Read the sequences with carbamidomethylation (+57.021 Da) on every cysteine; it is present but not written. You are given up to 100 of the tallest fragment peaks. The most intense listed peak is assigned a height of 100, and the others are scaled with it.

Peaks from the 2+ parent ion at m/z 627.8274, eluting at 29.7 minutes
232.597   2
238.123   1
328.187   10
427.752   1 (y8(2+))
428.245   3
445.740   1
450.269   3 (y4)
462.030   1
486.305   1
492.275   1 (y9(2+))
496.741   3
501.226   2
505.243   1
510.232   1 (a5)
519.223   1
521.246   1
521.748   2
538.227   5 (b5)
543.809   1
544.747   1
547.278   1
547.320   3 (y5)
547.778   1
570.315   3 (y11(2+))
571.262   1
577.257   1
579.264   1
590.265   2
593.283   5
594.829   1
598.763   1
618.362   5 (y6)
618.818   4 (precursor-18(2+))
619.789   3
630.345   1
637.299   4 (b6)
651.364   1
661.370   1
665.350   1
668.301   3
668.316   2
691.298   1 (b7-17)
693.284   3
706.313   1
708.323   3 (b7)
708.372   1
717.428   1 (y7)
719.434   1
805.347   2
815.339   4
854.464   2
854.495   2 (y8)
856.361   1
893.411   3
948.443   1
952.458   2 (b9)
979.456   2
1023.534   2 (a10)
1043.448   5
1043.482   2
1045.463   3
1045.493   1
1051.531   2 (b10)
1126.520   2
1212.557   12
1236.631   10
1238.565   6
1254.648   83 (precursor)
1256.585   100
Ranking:
#1 N(+0.98)GVEHVAPFVGK - high
PTMs: deamidation on N1 | Formula: C57H87N15O17 | Mass error: -0.2 ppm | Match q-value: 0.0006 | From protein: 2-dehydropantoate 2-reductase (CC_0261, Q9ABG6)

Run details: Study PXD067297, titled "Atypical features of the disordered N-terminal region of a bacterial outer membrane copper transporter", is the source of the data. The origin of the sample is Caulobacter vibrioides NA1000. Conditions of this sample: strain: NA1000; medium: PYE. The digest was prepared with trypsin. MS/MS acquired on timsTOF Pro.